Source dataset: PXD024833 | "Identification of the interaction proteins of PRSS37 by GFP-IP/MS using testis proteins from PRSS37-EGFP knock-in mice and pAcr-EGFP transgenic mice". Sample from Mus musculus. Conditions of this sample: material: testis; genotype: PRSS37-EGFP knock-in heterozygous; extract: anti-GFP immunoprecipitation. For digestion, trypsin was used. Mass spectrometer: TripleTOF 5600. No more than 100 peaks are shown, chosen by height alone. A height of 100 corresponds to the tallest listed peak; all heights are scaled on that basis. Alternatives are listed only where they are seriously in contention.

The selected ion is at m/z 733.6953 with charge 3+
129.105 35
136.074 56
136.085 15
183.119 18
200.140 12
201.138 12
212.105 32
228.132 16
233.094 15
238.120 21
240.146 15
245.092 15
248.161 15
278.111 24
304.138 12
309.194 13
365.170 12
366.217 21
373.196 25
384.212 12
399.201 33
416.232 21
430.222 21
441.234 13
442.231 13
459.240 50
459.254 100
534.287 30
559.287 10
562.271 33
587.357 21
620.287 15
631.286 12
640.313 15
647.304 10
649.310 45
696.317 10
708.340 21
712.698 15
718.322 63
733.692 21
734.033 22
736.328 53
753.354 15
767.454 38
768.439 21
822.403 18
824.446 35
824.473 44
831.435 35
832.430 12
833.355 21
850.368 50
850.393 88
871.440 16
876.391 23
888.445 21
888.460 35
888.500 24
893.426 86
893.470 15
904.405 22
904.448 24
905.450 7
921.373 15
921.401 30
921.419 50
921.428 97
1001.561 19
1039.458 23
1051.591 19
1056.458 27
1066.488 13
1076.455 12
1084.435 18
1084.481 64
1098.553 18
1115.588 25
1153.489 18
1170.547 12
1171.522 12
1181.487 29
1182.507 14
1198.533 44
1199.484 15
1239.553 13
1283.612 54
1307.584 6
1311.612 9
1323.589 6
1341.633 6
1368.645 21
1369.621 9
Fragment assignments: y2 (248.161), y4 (459.254), y5 (587.357), y7 (831.435), y7++ (416.232), y8 (888.460), y9 (1001.561), y10 (1115.588), b4 (562.271), b5 (649.310), b6 (736.328), b7 (850.368), b8 (921.419), b9 (1084.481), b10 (1198.533), b11 (1311.612), b12 (1368.645), y4-NH3 (442.231), y8-NH3 (871.440), y10-CH4SO (1051.591), y10-NH3 (1098.553), b5-H2O (631.286), b6-H2O (718.322), b7-NH3 (833.355), b8-NH3 (904.405), b9-H2O (1066.488), b10-NH3 (1181.487), b11-H2O++ (647.304), a6 (708.340), a8 (893.426), a11 (1283.612), precursor+++ (733.692), Y immonium (136.074), precursor+++ isotope (734.033)
Best hit: RQNYSSNAYNLGPM(ox)KPNTK (secure)
Formula: C93H147N29O31S
Monoisotopic mass: 2198.0539 Da
Precursor error: +4.6 ppm
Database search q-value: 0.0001
Protein: Testis-specific gene 10 protein (Tsga10, Q6NY15)
Protein positions: 650-668
Precursor neutral mass: 2198.064 Da
Order not shown by the fragments: R1-Y4, P13-M14, P16-N17, T18-K19